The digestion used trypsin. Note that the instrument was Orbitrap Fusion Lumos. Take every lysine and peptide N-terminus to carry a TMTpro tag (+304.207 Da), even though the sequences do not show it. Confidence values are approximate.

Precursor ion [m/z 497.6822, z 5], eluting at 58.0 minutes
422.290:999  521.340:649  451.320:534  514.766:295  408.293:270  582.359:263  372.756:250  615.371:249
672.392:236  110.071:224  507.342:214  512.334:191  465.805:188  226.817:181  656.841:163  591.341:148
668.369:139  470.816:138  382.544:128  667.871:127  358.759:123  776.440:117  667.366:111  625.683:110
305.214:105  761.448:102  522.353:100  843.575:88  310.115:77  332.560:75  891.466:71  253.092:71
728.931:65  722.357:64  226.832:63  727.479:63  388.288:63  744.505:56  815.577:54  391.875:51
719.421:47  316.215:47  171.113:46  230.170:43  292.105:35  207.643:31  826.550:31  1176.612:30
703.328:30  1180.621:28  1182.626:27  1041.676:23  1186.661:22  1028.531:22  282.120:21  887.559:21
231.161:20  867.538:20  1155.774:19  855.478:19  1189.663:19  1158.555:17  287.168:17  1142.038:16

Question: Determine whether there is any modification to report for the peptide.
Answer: No, there is none to report.

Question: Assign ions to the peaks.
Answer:
451.320 y1
582.359 y2
719.421 y3
776.440 y4
891.466 y5
1028.531 y6
514.766 y6²⁺
656.841 y9²⁺
722.357 y10²⁺
231.161 b1²⁺
316.215 b3²⁺
744.505 b4
372.756 b4²⁺
843.575 b5
422.290 b5²⁺
470.816 b6²⁺
1041.676 b7
521.340 b7²⁺
615.371 b9²⁺
672.392 b10²⁺
728.931 b11²⁺
727.479 b4-NH3
826.550 b5-NH3
512.334 b7-H2O²⁺
815.577 a5
171.113 int(VA)
253.092 int(HD)
310.115 int(HDG)
110.071 immonium H
305.214 intact tag

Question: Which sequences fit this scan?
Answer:
* RVALVPTMGNLHDGHMK, 99%

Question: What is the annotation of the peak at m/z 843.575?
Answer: The peak at m/z 843.575 comes from b5, that is, the first 5 residues (RVALV), charge 1+.

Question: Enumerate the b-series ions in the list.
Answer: b1, b3, b4, b5, b6, b7, b9, b10 and b11.